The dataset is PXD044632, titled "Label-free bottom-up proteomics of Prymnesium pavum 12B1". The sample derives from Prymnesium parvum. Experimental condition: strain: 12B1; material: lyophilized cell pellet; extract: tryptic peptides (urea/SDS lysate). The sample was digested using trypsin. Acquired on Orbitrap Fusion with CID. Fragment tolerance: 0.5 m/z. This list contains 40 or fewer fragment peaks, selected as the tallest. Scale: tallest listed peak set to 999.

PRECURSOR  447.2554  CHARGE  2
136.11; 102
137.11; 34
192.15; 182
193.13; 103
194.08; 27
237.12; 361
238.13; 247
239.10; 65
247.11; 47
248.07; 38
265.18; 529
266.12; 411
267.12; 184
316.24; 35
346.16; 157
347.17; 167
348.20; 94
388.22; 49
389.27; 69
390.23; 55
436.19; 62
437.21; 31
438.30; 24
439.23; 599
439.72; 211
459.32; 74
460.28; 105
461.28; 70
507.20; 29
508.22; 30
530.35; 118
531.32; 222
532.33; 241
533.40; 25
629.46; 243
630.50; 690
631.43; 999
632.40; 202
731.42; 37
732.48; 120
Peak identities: y4 at 388.22; y5 +A at 459.32; y6 +A at 530.35; y7 +V at 629.46; b2 +YT at 265.18; b2-H2O at 247.11; b3-H2O at 346.16; a2 at 237.12; precursor-NH3++ at 439.23
Best candidate: YTVAAGLAK (confidence 0.99)
Mass error: -6.2 ppm
Source protein: Uncharacterized protein (AB1Y20_013620, A0AB34IJ36)
Residues: 45-53
Protein's organism: Prymnesium parvum
Neutral mass: 892.496 Da
Order taken from the database: Y1-T2, G6-K9